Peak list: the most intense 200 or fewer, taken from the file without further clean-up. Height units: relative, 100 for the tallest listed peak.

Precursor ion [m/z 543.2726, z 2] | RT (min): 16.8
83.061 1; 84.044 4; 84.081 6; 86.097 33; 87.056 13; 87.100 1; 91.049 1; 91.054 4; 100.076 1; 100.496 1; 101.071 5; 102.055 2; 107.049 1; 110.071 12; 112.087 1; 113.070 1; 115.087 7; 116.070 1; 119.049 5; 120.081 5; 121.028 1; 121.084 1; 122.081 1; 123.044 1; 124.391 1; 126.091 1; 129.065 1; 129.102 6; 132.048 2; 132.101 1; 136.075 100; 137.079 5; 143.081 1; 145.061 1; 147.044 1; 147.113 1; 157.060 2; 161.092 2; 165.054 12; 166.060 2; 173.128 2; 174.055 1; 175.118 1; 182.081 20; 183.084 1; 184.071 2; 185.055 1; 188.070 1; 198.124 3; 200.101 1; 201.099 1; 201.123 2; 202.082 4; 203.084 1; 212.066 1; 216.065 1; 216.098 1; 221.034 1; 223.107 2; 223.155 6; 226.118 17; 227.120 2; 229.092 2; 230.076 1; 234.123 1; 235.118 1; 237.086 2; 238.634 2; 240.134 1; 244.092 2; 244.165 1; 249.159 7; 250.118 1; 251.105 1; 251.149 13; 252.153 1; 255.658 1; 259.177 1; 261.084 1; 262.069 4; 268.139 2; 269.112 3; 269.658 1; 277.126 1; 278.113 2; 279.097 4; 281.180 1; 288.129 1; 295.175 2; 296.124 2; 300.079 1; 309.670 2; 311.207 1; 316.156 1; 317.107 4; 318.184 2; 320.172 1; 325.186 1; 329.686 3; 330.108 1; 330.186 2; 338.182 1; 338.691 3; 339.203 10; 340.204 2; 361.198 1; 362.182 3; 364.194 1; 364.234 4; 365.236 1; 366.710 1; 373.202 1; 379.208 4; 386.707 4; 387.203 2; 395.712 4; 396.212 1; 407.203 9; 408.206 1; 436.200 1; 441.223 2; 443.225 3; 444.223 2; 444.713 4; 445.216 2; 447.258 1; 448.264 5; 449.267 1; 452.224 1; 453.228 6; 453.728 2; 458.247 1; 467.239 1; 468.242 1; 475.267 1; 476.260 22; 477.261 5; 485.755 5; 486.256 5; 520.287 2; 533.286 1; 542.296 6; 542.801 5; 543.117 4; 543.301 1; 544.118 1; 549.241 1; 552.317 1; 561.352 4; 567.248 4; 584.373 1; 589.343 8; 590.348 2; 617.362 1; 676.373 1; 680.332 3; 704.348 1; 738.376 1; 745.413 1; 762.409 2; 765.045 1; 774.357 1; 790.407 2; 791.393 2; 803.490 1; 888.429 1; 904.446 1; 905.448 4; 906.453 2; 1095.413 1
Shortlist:
1) PQIHISNNY, 99%
Formula: C48H72N14O15
Theoretical neutral mass: 1084.5302 Da
Cleavages seen: 7 of 8
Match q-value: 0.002
Residues whose order the peaks leave open: P1-Q2
Fragment annotation:
* 136.075 = Y immonium
* 86.097 = L/I immonium
* 476.260 = b4
* 182.081 = y1
* 226.118 = b2
* 251.149 = int(IH)
* 87.056 = N immonium
* 110.071 = H immonium
* 339.203 = b3
* 589.343 = b5
* 223.155 = int(IH-28)
* 448.264 = a4
* 477.261 = b4 iso1
* 101.071 = Q immonium
* 137.079 = Y immonium iso1
* 84.044 = Q-17 immonium
* 364.234 = int(IHI)
* 561.352 = a5
* 395.712 = b7^2
* 279.097 = y2-17
* 386.707 = b7-18^2
* 202.082 = int(SN)
* 379.208 = int(QIH)
* 338.691 = b6^2
* 198.124 = a2
* 329.686 = b6-18^2
* 296.124 = y2
* 790.407 = b7
* 184.071 = int(SN-18)
* 590.348 = b5 iso1
* 201.123 = int(IS)
* 340.204 = b3 iso1
* 330.186 = b6-18^2 iso1
* 387.203 = b7-17^2
* 295.175 = b5^2
* 229.092 = int(NN)
* 173.128 = int(IS-28)
* 278.113 = y2-18
* 227.120 = b2 iso1
* 238.634 = b4^2
* 338.182 = int(HIS)
* 449.267 = a4 iso1
* 365.236 = int(IHI) iso1
* 396.212 = b7^2 iso1
* 458.247 = b4-18
* 676.373 = b6
* 320.172 = int(HIS-18)
* 201.099 = int(NN-28)
* 183.084 = y1 iso1
* 311.207 = a3
* 252.153 = int(IH) iso1
* 452.224 = int(HISN)
* 203.084 = int(SN) iso1
* 87.100 = L/I immonium iso1

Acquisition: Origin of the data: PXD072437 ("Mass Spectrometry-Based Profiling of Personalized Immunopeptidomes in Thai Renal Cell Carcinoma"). This one is from Homo sapiens. Sample conditions: material: kidney tumour tissue; clinical group: renal cell carcinoma; extract: HLA class I immunopeptides (W6/32 immunoprecipitation); fraction: 1. The peptides were not produced by a protease digestion step. Acquisition was done on Q Exactive HF.